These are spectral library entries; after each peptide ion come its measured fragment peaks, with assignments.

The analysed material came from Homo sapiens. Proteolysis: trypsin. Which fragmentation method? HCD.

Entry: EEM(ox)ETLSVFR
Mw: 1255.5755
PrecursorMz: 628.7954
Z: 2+
masses: [508.288, 722.420, 621.373, 851.461, 388.117, 870.469, 322.188, 998.515, 600.199, 277.086, 496.994, 421.256, 175.119, 284.009, 644.371, 318.182, 578.786, 136.076, 618.213, 213.087, 471.988, 255.020, 833.445, 273.031, 934.501, 903.444, 587.789, 231.098, 315.041, 481.742, 324.120, 554.211, 517.159, 241.082, 233.165, 120.081, 468.250, 582.186, 305.161, 467.755, 159.113, 507.972, 378.133, 479.968, 536.197, 452.226, 259.074, 704.411, 259.094, 455.968, 499.753, 370.108, 999.499, 453.166, 256.005, 435.736, 360.122, 506.981, 186.124, 465.957, 520.995, 195.077, 261.159, 464.961]
heights: [100, 80, 71, 63, 63, 45, 36, 32, 30, 29, 28, 25, 22, 21, 20, 20, 19, 19, 15, 15, 14, 13, 13, 13, 13, 13, 13, 11, 11, 11, 11, 11, 11, 11, 10, 10, 10, 9, 9, 9, 9, 9, 9, 9, 9, 9, 9, 8, 8, 8, 8, 7, 7, 4, 4, 4, 4, 4, 4, 4, 4, 4, 4, 4]
annotation: ["y4", "y6", "y5", "y7", "b3-H2O", null, "y2", null, null, "internal EM(ox)", null, "y3", "y1", null, null, null, null, null, "b5-H2O", null, null, null, "y7-H2O", null, "y8-CH4SO", null, null, "a2", null, null, null, null, "b4-H2O", "b2-H2O", null, "immonium F", null, null, "y2-NH3", "y8-CH4SO^2+", null, null, "a3", null, null, null, "internal EM(ox)-H2O", "y6-H2O", "b2", null, "y8^2+", null, null, null, null, null, null, null, null, null, null, null, null, null]
Posterior probability: 0.99

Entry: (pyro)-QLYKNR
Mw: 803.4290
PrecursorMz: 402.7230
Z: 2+
masses: [289.163, 136.076, 129.103, 417.258, 175.120, 197.129, 580.322, 292.166, 294.168, 272.136, 691.404, 207.113, 592.332, 179.119, 400.229, 277.141, 501.268, 225.124, 110.072, 648.345, 112.088, 630.330, 563.297, 295.104, 202.108, 289.195, 119.049, 394.208, 366.839, 130.087, 375.973, 147.113, 129.093, 140.082, 114.092, 255.110, 534.304, 392.219, 239.162, 340.911, 235.119, 488.286, 141.066, 316.557, 342.947, 413.697, 383.202, 129.066, 278.188, 123.056, 453.794, 229.050, 225.042, 295.218, 221.086, 254.014, 324.936, 120.081, 158.093, 147.588, 214.599, 136.698, 201.123, 207.098]
heights: [100, 95, 77, 74, 35, 35, 32, 28, 24, 23, 17, 15, 14, 14, 14, 14, 12, 11, 9, 4, 4, 4, 4, 4, 4, 3, 3, 3, 3, 3, 3, 3, 3, 3, 3, 2, 2, 2, 2, 2, 2, 2, 2, 2, 2, 2, 2, 2, 2, 2, 2, 2, 2, 2, 2, 2, 2, 2, 2, 1, 1, 1, 1, 1]
annotation: ["y2", "immonium Y", null, "y3", "y1", "a2", "y4", "internal YK", null, "y2-NH3", null, "b2-H2O", null, null, "y3-NH3", null, null, "b2", null, null, "immonium R-NH3", "b5", "y4-NH3", null, null, null, null, "precursor-NH3^2+", null, null, null, null, null, null, null, null, null, null, null, null, null, null, null, null, null, null, null, null, null, null, null, null, null, null, null, null, null, null, "y1-NH3", null, null, null, null, null]
Posterior probability: 0.90

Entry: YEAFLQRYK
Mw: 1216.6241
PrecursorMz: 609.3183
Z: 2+
masses: [120.081, 219.149, 136.076, 925.526, 293.113, 265.118, 703.834, 204.134, 707.421, 129.102, 671.835, 854.491, 147.113, 364.150, 463.268, 247.145, 594.337, 130.086, 639.812, 639.313, 215.139, 753.367, 175.086, 1054.575, 836.436, 835.428, 186.124, 374.240, 607.314, 527.786, 110.072, 694.826, 908.488, 797.434, 721.373, 355.068, 466.283, 197.129, 102.055, 191.118, 427.749, 225.124, 202.087, 1203.533, 303.204, 172.134, 696.340, 1104.456, 219.114, 827.404, 950.480, 317.221, 543.639, 543.969, 483.226, 591.315, 201.124, 418.721, 551.286, 969.432, 667.384, 1140.541, 143.118, 949.466]
heights: [100, 72, 59, 50, 45, 44, 44, 35, 25, 23, 23, 21, 21, 20, 18, 18, 17, 14, 12, 11, 11, 10, 9, 8, 8, 7, 7, 7, 7, 7, 7, 6, 6, 6, 6, 5, 5, 5, 5, 5, 5, 5, 5, 5, 4, 4, 4, 4, 4, 4, 4, 4, 4, 4, 4, 4, 3, 3, 3, 3, 3, 3, 3, 3]
annotation: ["immonium F", null, "immonium Y", "y7", "b2", "a2", null, null, "y5", "y1-H2O", null, "y6", "y1", "b3", "y7^2+", null, "y4", "y1-NH3", null, null, null, null, null, "y8", null, null, null, null, null, "y8^2+", null, null, null, null, null, null, "y3", null, "immonium E", "internal AF-CO", "y6^2+", null, null, null, null, null, null, null, "internal AF", null, null, null, null, null, null, null, null, null, null, null, null, null, null, null]
Posterior probability: 0.99

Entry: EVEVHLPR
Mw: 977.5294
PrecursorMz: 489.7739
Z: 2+
masses: [522.317, 201.124, 750.428, 272.173, 261.662, 385.257, 480.769, 621.385, 183.114, 211.109, 229.119, 366.713, 311.197, 110.072, 175.120, 576.279, 340.152, 358.162, 251.151, 425.254, 366.178, 255.146, 348.169, 548.286, 237.135, 156.102, 375.720, 733.417, 350.219, 223.156, 732.418, 479.265, 312.157, 544.322, 138.092, 461.249, 594.289, 472.264, 254.162, 689.361, 707.385, 795.483, 505.291, 849.499, 183.129, 368.231, 471.768, 566.295, 411.227, 194.093, 220.111, 734.411, 158.094, 115.088, 903.203, 493.137, 349.237, 320.171, 212.140]
heights: [100, 75, 67, 64, 54, 49, 45, 44, 43, 23, 23, 20, 20, 20, 19, 16, 13, 12, 11, 11, 11, 10, 9, 8, 7, 7, 7, 6, 5, 5, 5, 4, 4, 4, 4, 3, 2, 2, 2, 2, 2, 2, 2, 2, 2, 2, 2, 2, 1, 1, 1, 1, 1, 1, 1, 1, 1, 1, 1]
annotation: ["y4", "a2", "y6", "y2", "y4^2+", "y3", "precursor-H2O^2+", "y5", null, "b2-H2O", "b2", "y6-H2O^2+", "y5^2+", "immonium H", "y1", "b5-H2O", "b3-H2O", "b3", "internal HL", "y7^2+", "internal EVH", "y2-NH3", "internal EVH-H2O", null, "internal VH", null, "y6^2+", null, "internal VHL", "internal HL-CO", "y6-H2O", "internal EVHL", null, null, null, null, "b5", null, "y2-H2O", "b6-H2O", null, null, "y4-NH3", "y7", null, "y3-NH3", null, "a5", null, null, null, null, "y1-NH3", null, null, null, null, null, null]
Posterior probability: 0.99